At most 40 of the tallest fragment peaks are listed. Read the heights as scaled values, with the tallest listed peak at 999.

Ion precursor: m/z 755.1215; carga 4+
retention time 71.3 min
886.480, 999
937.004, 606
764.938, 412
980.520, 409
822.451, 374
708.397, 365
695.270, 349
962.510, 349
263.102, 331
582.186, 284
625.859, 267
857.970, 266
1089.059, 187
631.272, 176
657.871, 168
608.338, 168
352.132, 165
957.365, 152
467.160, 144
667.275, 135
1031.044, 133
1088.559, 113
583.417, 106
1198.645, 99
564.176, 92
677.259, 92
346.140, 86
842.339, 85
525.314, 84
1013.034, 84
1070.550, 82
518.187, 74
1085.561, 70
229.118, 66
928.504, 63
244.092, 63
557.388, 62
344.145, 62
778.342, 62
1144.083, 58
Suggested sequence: M[Oxidation]GFDDIFDTSTGADLTVLEESAELLRR
Confidence: 99%
Bond coverage: 16 of 26; From protein: Hydrogenase, Fe-only (Cthe_0430, A3DCI9); Position in protein: 261-287
Fragment annotation:
886.480, 999 y16(2+)
937.004, 606 y17(2+)
764.938, 412 y13(2+)
980.520, 409 y18(2+)
822.451, 374 y14(2+)
708.397, 365 y12(2+)
695.270, 349 b6
962.510, 349 n/a
263.102, 331 FD internal
582.186, 284 b5
625.859, 267 n/a
857.970, 266 y15(2+)
1089.059, 187 y20(2+)+i
631.272, 176 b6-CH4SO
657.871, 168 y11(2+)
608.338, 168 y10(2+)
352.132, 165 b3
957.365, 152 b8
467.160, 144 b4
667.275, 135 a6
1031.044, 133 y19(2+)
1088.559, 113 y20(2+)
583.417, 106 n/a
1198.645, 99 y10-NH3
564.176, 92 b5-H2O
677.259, 92 b6-H2O
346.140, 86 n/a
842.339, 85 b7
525.314, 84 n/a
1013.034, 84 n/a
1070.550, 82 n/a
518.187, 74 b5-CH4SO
1085.561, 70 y9-NH3
229.118, 66 DI internal
928.504, 63 n/a
244.092, 63 GAD internal
557.388, 62 y4
344.145, 62 DDI internal
778.342, 62 b7-CH4SO
1144.083, 58 n/a

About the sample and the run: Sample details: organism: SEM1b microbial consortium (Ruminiclostridium thermocellum, Coprothermobacter proteolyticus, Methanothermobacter thermautotrophicus and others); material: cells from culture; medium: spruce cellulose medium; time: 23 h. Proteolytic enzyme: trypsin. Note that the data were acquired on Q Exactive with HCD fragmentation.